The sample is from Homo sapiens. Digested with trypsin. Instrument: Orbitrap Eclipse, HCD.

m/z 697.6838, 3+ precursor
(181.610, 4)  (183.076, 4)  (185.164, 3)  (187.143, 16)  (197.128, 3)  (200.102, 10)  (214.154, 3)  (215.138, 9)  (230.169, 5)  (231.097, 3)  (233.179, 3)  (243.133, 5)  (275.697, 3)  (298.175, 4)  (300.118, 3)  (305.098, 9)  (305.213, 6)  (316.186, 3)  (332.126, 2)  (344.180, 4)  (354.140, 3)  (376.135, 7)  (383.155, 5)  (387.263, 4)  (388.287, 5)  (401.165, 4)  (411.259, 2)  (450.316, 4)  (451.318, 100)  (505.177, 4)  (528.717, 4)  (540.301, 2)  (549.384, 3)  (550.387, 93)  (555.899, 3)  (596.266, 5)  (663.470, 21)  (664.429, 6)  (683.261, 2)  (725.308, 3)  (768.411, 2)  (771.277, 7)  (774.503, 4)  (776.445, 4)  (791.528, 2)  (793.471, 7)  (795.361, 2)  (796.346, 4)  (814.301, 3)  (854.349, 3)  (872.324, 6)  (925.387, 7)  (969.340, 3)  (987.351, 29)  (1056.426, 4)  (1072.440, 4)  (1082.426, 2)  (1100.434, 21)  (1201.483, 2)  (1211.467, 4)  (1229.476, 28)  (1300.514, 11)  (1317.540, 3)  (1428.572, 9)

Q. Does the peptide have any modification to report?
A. Yes - acetylation on the N-terminus and a TMTpro tag on K15.

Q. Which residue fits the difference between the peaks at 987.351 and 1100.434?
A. The interval measures 113.083 and matches leucine or isoleucine (L/I), residue mass 113.084.

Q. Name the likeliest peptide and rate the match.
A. [Acetyl]-MMAEEHTDLEAQIVK[TMTpro]
Assignment confidence: 0.99
Could also be: none

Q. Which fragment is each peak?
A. 200.102: internal-AQ, 215.138: internal-LE-CO, 243.133: internal-LE, 275.697: y2++, 305.098: b2, 305.213: cleaved tag, 332.126: internal-MAE, 354.140: internal-HTD, 376.135: b3, 451.318: y1, 505.177: b4, 550.387: y2, 663.470: y3, 771.277: b6, 774.503: y4-NH3, 791.528: y4, 872.324: b7, 969.340: b8-H2O, 987.351: b8, 1072.440: a9, 1082.426: b9-H2O, 1100.434: b9, 1201.483: a10, 1211.467: b10-H2O, 1229.476: b10, 1300.514: b11, 1428.572: b12

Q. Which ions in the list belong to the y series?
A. y1, y2, y3 and y4.

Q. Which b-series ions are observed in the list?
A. b2, b3, b4, b6, b7, b8, b9, b10, b11 and b12.